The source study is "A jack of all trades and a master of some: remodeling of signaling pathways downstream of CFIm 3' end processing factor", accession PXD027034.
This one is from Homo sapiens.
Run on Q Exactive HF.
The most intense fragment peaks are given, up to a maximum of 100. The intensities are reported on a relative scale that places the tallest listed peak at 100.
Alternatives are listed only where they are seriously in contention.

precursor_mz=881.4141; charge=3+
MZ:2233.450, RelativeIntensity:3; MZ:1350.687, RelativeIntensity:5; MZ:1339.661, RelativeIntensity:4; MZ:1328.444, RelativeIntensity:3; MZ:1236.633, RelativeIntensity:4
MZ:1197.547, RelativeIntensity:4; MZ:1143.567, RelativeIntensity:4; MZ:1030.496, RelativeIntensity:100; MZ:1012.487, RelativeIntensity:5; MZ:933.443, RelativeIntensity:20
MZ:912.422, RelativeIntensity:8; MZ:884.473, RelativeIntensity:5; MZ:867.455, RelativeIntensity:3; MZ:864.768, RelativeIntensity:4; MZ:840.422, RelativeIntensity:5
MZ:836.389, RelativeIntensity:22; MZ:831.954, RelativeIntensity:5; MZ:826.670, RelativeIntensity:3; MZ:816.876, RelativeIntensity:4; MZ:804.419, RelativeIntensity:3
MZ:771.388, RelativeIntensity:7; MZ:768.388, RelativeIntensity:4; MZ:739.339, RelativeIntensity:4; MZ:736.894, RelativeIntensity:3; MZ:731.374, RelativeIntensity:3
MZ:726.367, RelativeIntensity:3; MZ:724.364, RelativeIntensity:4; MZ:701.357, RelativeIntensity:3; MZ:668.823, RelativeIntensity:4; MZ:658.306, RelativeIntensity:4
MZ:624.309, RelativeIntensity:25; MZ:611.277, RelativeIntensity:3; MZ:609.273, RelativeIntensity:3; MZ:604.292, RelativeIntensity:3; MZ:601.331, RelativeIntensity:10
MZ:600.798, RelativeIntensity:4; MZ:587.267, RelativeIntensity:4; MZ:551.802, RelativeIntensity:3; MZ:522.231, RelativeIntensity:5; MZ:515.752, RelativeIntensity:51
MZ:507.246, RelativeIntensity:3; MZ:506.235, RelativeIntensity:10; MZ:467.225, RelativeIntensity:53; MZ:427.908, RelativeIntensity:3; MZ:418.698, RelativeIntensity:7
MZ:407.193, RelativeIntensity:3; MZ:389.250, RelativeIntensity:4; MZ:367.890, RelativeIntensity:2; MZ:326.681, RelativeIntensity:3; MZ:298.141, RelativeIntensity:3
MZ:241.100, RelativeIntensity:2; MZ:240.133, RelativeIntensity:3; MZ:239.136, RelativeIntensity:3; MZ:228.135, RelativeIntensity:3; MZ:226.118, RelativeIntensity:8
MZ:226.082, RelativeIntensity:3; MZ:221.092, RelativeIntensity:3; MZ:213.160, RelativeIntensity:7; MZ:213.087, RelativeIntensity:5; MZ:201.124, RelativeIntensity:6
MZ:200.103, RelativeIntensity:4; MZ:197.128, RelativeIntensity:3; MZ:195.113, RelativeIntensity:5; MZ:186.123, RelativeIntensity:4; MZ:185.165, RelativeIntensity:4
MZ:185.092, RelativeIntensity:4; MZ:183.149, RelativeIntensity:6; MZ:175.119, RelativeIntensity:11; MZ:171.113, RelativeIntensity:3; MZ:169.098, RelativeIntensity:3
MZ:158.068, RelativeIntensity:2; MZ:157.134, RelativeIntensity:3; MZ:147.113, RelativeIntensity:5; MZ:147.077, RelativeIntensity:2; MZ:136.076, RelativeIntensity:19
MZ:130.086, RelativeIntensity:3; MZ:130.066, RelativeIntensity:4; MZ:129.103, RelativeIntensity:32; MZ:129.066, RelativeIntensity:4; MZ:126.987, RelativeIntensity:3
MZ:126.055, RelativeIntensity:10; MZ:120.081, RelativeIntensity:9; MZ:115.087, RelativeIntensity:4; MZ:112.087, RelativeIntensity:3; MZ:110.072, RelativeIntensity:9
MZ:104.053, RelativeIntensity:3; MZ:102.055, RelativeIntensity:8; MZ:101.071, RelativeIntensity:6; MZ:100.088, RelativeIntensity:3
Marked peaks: no ion series assigned
Best hit: unidentified